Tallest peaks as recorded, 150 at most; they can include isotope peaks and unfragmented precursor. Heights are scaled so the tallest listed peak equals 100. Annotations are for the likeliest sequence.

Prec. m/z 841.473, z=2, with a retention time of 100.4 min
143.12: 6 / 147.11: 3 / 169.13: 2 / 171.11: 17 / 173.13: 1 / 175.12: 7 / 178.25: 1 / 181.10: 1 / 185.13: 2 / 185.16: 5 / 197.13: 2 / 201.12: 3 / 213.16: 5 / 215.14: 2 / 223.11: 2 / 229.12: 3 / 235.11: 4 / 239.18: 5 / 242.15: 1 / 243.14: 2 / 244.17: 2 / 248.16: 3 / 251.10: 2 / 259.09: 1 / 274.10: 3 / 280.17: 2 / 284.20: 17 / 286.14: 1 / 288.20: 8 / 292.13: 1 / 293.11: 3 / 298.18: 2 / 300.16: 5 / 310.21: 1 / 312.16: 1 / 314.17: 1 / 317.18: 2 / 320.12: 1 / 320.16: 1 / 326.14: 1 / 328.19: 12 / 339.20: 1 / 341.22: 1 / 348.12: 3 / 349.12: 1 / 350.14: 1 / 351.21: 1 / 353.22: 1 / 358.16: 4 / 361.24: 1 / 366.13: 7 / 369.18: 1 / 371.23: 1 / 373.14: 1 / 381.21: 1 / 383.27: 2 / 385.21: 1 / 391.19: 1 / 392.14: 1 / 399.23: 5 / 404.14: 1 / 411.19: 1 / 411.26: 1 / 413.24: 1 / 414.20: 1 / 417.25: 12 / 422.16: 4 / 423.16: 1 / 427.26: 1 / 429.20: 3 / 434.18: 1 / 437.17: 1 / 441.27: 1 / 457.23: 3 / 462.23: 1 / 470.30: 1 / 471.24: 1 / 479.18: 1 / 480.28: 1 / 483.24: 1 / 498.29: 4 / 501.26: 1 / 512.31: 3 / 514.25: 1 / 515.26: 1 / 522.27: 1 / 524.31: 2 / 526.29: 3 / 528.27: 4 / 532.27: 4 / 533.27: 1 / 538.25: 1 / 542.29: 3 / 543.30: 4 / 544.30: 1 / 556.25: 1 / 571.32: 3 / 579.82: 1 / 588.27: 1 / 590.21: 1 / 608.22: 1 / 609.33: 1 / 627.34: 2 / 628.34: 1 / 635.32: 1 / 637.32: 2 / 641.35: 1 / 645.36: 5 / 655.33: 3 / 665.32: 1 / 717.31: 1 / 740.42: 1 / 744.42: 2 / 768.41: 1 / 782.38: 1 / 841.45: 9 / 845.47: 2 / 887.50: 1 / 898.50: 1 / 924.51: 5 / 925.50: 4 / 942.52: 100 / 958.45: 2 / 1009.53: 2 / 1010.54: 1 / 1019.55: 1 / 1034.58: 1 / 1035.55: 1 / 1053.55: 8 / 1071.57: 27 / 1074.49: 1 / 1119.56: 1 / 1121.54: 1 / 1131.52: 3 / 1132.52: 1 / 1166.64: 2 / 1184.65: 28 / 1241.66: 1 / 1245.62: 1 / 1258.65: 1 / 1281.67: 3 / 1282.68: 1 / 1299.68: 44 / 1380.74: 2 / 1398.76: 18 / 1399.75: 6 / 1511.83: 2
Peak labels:
a2 143.12
b2 171.11
internal TV-CO 173.13
y1 175.12
internal VI-CO 185.16
internal TV 201.12
internal VI 213.16
internal LE-CO 215.14
internal DL 229.12
internal LE 243.14
internal PTV-H2O 280.17
b3 284.20
y2 288.20
internal PTV 298.18
internal IVD 328.19
internal DLE 358.16
b4 383.27
internal PTVI 411.26
y3 417.25
internal VIVD 427.26
internal IVDL 441.27
internal VDLE 457.23
a5 470.30
internal IDEI 471.24
b5-H2O 480.28
b5 498.29
internal PTVID 526.29
y4 532.27
y5 645.36
internal PTVIDE 655.33
b7 740.42
y6 744.42
y7 845.47
y8-H2O 924.51
y8-NH3 925.50
y8 942.52
y9-H2O 1053.55
y9 1071.57
y10-H2O 1166.64
y10 1184.65
y11-H2O 1281.67
y11-H2O isotope 1282.68
y11 1299.68
y12-H2O 1380.74
y12 1398.76
y13 1511.83
Candidates:
  AVIVDLEPTVIDEIR	near certain
Formula: C75H128N18O25
Share of listed intensity explained: 69%
Neutral mass: 1680.931 Da

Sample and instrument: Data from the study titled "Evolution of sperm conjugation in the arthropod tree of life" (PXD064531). The proteins underwent trypsin digestion. The spectra were recorded on Orbitrap Fusion Lumos.